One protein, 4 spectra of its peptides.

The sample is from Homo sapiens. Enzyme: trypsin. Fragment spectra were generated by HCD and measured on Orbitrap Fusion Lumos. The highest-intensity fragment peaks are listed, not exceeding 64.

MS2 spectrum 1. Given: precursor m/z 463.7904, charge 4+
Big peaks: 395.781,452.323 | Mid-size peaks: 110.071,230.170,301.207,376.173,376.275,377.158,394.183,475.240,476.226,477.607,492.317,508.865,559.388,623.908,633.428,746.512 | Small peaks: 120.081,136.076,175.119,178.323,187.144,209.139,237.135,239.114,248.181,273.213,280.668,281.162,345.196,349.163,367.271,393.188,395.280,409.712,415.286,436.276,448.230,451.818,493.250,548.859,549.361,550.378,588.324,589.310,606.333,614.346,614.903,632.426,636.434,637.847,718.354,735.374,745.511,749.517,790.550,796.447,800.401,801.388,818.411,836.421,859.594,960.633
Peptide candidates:
#1 QQHVIETLIGK[+229.1629]K[+229.1629] (99%)
Peak labels: immonium H 110.071; internal-HV-CO 209.139; intact tag 230.170; internal-HV 237.135; b2-H2O 239.114; y2 2+ 367.271; b3-H2O 376.173; y1 376.275; b3-NH3 377.158; b3 394.183; y3 2+ 395.781; b7-H2O 2+ 409.712; internal-GK[+229.1629] 415.286; y4 2+ 452.323; b4-H2O 475.240; b4-NH3 476.226; b4 493.250; y5 2+ 508.865; y6-H2O 2+ 550.378; y6 2+ 559.388; b5-H2O 588.324; b5-NH3 589.310; b5 606.333; y7-H2O 2+ 614.903; y7 2+ 623.908; b6-NH3 718.354; b6 735.374; y3 790.550; b7-H2O 818.411; b7 836.421

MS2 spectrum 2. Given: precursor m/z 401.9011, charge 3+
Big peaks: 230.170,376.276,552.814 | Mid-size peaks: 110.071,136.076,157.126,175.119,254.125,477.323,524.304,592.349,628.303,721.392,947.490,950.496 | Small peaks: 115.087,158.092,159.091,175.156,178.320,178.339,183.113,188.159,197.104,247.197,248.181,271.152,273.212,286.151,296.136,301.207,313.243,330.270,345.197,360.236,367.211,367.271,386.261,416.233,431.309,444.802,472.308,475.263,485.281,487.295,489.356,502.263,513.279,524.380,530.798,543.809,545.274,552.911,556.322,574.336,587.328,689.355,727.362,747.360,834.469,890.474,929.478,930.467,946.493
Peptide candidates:
#1 VGGRLEDTK[+229.1629] (99%)
Peak labels: intact tag 230.170; internal-GGR 271.152; y1 376.276; y2 477.323; y7 2+ 524.304; y8-H2O 2+ 543.809; y8 2+ 552.814; y3-H2O 574.336; y3 592.349; y4 721.392; y5 834.469

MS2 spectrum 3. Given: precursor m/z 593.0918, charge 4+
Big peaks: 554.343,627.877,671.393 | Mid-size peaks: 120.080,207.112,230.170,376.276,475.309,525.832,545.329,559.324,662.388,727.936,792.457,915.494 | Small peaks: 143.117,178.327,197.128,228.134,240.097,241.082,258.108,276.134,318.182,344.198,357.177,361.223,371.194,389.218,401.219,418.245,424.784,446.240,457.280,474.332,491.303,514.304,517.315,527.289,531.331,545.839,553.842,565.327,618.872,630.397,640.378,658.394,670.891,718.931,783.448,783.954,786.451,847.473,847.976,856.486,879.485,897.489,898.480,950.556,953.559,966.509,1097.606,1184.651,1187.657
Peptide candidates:
#1 LGFAGLVQEISFGTTK[+229.1629]DK[+229.1629] (99%)
Peak labels: immonium F 120.080; a2 143.117; internal-VQ 228.134; intact tag 230.170; internal-QE-H2O 240.097; internal-QE 258.108; internal-GFA 276.134; b3 318.182; internal-VQE 357.177; a4 361.223; internal-QEI 371.194; y1 376.276; b4 389.218; a5 418.245; y3 2+ 424.784; b5 446.240; y4 2+ 475.309; y2 491.303; y5-NH3 2+ 517.315; y5 2+ 525.832; a6 531.331; y6 2+ 554.343; b6 559.324; y7-H2O 2+ 618.872; y7 2+ 627.877; a7 630.397; b7-H2O 640.378; b7 658.394; y8-H2O 2+ 662.388; y8 2+ 671.393; y9-H2O 2+ 718.931; y9 2+ 727.936; y10-H2O 2+ 783.448; y10-H2O 2+ M+1 783.954; b8 786.451; y10 2+ 792.457; y11-H2O 2+ 847.473; y11-NH3 2+ 847.976; y11 2+ 856.486; b9-H2O 897.489; b9 915.494; y13-H2O 2+ 953.559; b11-H2O 1097.606

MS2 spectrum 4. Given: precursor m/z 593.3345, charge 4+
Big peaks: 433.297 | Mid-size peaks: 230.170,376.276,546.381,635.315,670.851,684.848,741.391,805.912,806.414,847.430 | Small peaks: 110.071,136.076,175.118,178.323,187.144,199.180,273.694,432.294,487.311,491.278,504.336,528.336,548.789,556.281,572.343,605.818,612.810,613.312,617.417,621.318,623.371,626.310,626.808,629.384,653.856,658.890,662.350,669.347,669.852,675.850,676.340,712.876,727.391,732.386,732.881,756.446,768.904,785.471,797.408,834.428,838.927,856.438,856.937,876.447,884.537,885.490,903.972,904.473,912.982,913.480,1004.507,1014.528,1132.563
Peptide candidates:
#1 GTNDMK[+229.1629]QQHVIETLIGK[+229.1629] (99%)
Peak labels: immonium H 110.071; intact tag 230.170; y3 2+ 273.694; y1 376.276; y2 433.297; y3 546.381; b9-H2O 2+ 626.310; b9-NH3 2+ 626.808; b9 2+ 635.315; b10-H2O 2+ 675.850; b10-NH3 2+ 676.340; b10 2+ 684.848; b11-H2O 2+ 732.386; b11-NH3 2+ 732.881; b11 2+ 741.391; b12 2+ 805.912; b12 2+ M+1 806.414; b13-H2O 2+ 847.430; b13 2+ 856.438; b13 2+ M+1 856.937; b6 876.447; b14-H2O 2+ 903.972; b14-NH3 2+ 904.473; b14 2+ 912.982; b14 2+ M+1 913.480; b7 1004.507; b8 1132.563

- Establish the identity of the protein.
  T-complex protein 1 subunit epsilon (CCT5, P48643).

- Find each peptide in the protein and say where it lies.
  VGGRLEDTK (215-223), LGFAGLVQEISFGTTKDK (353-370), GTNDMKQQHVIETLIGK (497-513), QQHVIETLIGKK (503-514).

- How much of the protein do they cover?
  8% (45 of 541 residues).